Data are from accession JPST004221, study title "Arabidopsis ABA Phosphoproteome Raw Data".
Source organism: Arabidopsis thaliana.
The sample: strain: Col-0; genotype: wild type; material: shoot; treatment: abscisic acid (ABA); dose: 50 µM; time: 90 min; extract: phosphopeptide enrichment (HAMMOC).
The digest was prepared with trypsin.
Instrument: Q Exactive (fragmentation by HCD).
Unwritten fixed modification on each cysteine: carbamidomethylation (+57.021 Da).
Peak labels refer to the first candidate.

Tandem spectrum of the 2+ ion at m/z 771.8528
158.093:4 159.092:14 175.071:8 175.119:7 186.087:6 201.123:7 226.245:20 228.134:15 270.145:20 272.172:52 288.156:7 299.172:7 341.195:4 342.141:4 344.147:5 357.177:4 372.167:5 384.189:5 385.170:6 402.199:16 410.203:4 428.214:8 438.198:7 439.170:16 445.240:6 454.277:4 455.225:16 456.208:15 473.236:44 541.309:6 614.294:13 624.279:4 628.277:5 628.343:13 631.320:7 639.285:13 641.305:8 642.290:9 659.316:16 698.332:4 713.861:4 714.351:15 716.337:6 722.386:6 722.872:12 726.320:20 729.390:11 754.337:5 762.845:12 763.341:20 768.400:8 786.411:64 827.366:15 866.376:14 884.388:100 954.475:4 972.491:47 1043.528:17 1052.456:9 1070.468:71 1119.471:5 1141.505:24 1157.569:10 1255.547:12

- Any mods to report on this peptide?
  Yes, the peptide is modified: phosphorylation on S12.

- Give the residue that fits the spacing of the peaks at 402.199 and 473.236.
  The two peaks differ by 71.037; this matches alanine (A), residue mass 71.037.

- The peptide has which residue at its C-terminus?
  Arginine (R).

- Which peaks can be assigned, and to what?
  175.119 [y1 +R]; 272.172 [y2 +P]; 439.170 [y3 +S(ph)]; 639.285 [y5 +SL]; 726.320 [y6 +S]; 827.366 [y7 +T]; 884.388 [y8 +G]; 1070.468 [y9 +W]; 1141.505 [y10 +A]; 1255.547 [y11 +N]; 628.277 [y11²⁺]; 175.071 [b2 +SS]; 288.156 [b3 +L]; 402.199 [b4 +N]; 473.236 [b5 +A]; 659.316 [b6 +W]; 716.337 [b7 +G]; 158.093 [y1-NH3]; 341.195 [y3-H3PO4]; 454.277 [y4-H3PO4]; 541.309 [y5-H3PO4]; 628.343 [y6-H3PO4]; 729.390 [y7-H3PO4]; 786.411 [y8-H3PO4]; 866.376 [y8-H2O]; 972.491 [y9-H3PO4]; 1052.456 [y9-H2O]; 1043.528 [y10-H3PO4]; 1157.569 [y11-H3PO4]; 270.145 [b3-H2O]; 384.189 [b4-H2O]; 385.170 [b4-NH3]; 455.225 [b5-H2O]; 456.208 [b5-NH3]; 641.305 [b6-H2O]; 642.290 [b6-NH3]; 698.332 [b7-H2O]; 445.240 [a5]; 631.320 [a6]; 762.845 [prec-H2O²⁺]; 763.341 [prec-NH3²⁺]; 186.087 [int NA]; 201.123 [int SL]; 228.134 [int LN]; 299.172 [int LNA]; 372.167 [int NAW]; 159.092 [W immonium]

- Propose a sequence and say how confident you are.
  * SSLNAWGTSSLS(ph)PR [99%]